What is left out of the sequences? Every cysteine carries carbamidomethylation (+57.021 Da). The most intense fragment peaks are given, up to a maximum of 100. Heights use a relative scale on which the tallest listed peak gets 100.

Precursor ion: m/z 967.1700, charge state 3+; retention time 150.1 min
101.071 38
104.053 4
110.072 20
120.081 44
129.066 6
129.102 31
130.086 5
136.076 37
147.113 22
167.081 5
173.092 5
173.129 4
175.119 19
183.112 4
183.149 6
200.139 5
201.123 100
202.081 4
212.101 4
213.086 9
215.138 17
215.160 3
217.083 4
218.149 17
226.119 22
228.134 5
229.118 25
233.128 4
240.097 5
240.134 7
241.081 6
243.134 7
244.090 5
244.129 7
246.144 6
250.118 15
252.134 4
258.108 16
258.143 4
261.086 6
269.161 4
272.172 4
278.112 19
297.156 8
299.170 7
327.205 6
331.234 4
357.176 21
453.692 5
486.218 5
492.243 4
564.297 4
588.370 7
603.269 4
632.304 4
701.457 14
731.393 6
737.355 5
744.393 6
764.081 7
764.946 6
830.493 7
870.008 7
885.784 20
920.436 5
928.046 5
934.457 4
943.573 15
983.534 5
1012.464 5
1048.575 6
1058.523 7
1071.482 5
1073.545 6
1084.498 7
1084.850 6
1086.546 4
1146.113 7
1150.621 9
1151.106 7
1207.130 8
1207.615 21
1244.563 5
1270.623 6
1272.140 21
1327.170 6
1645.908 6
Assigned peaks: y1 +K at 147.11, y2 +A at 218.15, y3 +L at 331.23, y6 +GSL at 588.37, y7 +L at 701.46, y8 +E at 830.49, y9 +L at 943.57, y14^2+ at 764.95, y17^2+ +VQV at 928.05, y22^2+ at 1207.13, b2 +DI at 229.12, b3 +Q at 357.18, b4 +E at 486.22, y1-H2O at 129.10, y1-NH3 at 130.09, y2-H2O at 200.14, y16-NH3^2+ at 870.01, y24-NH3^2+ at 1327.17, a2 at 201.12, int. LGS-H2O at 240.13, int. LGS at 258.14, int. AVQ at 299.17, int. VQV at 327.21, Q immonium at 101.07
Potential peptides:
#1 DIQENDEEAVQVKEQSILELGSLLAK isolated at M+1 [moderate]
#2 DIQEN[Deamidated]DEEAVQVKEQSILELGSLLAK [very low]

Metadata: The biological material was derived from Homo sapiens. Recorded for this sample: strain: primary erythroid progenitor (CFU-E) cells; material: whole cell lysate; clinical group: healthy donor; treatment: unstimulated, growth factor deprived; method: label-free LC-MS/MS, Q Exactive. Proteolysis was carried out with trypsin. Fragmentation was carried out by HCD.